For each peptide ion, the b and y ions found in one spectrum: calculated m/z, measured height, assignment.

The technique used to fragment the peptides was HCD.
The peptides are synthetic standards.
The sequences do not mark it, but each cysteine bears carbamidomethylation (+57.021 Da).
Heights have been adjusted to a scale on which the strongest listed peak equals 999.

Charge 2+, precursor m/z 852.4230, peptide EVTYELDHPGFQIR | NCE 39
<pre>
175.119 229 y1
229.118 245 b2
288.203 65 y2
330.166 102 b3
416.262 48 y3
427.735 15 y7 2+
493.229 13 b4
541.791 11 y9 2+
563.330 45 y4
620.352 158 y5
622.272 19 b5
717.404 999 y6
854.463 787 y7
969.490 140 y8
1082.574 109 y9
1211.617 95 y10
1374.680 39 y11
1475.728 37 y12
</pre>

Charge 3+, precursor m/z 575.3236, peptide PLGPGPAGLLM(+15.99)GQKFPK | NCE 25
<pre>
147.113 39 y1
211.144 260 b2
244.166 92 y2
268.166 129 b3
391.234 21 y3
422.240 19 b5
426.226 29 y7 2+
482.768 38 y8 2+
567.821 15 y10 2+
590.330 10 b7
647.351 35 b8
651.866 56 y12 2+
667.368 13 b14 2+
680.376 43 y13 2+
704.409 48 y6
728.903 239 y14 2+
740.903 47 b15 2+
757.413 999 y15 2+
760.435 56 b9
813.955 175 y16 2+
851.444 37 y7
964.528 18 y8
</pre>

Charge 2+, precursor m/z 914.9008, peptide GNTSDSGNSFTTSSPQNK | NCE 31
<pre>
147.113 63 y1
172.072 131 b2
261.156 172 y2
273.119 140 b3
486.267 999 y4
573.299 327 y5
660.331 271 y6
761.379 338 y7
862.427 432 y8
1009.495 243 y9
1096.527 169 y10
1210.570 116 y11
1267.591 201 y12
1354.623 193 y13
1469.650 161 y14
</pre>

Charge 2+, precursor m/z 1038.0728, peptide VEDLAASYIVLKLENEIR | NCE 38
<pre>
175.119 220 y1
229.118 440 b2
288.203 277 y2
344.145 999 b3
417.246 26 y3
457.229 75 b4
528.266 79 b5
531.289 238 y4
599.304 53 b6
660.331 173 y5
686.336 17 b7
773.415 267 y6
849.399 26 b8
901.510 379 y7
1014.594 491 y8
1113.663 513 y9
1226.747 348 y10
1389.810 234 y11
1476.842 420 y12
1547.879 319 y13
1618.916 198 y14
1732.000 29 y15
</pre>

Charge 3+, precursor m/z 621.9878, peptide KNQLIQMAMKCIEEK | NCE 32
<pre>
147.113 999 y1
203.103 48 y3 2+
276.155 218 y2
299.190 78 b5 2+
363.219 99 b6 2+
405.198 68 y3
484.288 122 b4
504.746 92 y8 2+
518.282 57 y4
570.267 57 y9 2+
597.372 180 b5
634.296 68 y10 2+
678.313 302 y5
690.838 156 y11 2+
730.383 53 b12 2+
794.904 50 b13 2+
806.408 294 y6
811.409 629 y13 2+
856.471 117 b7
868.431 329 y14 2+
927.508 93 b8
937.448 236 y7
1008.485 229 y8
1058.549 77 b9
1139.526 161 y9
1267.584 130 y10
1380.668 62 y11
1493.752 64 y12
</pre>

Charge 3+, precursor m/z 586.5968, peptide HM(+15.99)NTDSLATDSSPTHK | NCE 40
<pre>
147.113 298 y1
284.172 400 y2
285.102 172 b2
399.145 119 b3
482.272 679 y4
500.192 131 b4
569.304 260 y5
615.219 357 b5
656.336 702 y6
702.251 999 b6
771.363 498 y7
815.335 426 b7
872.411 602 y8
886.372 156 b8
943.448 372 y9
</pre>

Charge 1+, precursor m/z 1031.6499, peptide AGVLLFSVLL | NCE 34
<pre>
228.134 748 b3
245.186 181 y2
341.218 999 b4
454.302 458 b5
601.371 142 b6
688.403 81 b7
</pre>

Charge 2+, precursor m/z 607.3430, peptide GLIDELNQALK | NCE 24
<pre>
147.113 127 y1
171.113 160 b2
260.197 73 y2
284.197 181 b3
331.234 71 y3
399.224 75 b4
408.235 4 y7 2+
459.293 51 y4
465.748 11 y8 2+
522.290 517 y9 2+
528.266 96 b5
573.336 232 y5
578.832 21 y10 2+
641.350 56 b6
686.420 246 y6
755.393 17 b7
815.462 249 y7
883.452 27 b8
930.489 999 y8
954.489 47 b9
1043.573 270 y9
1067.573 69 b10
</pre>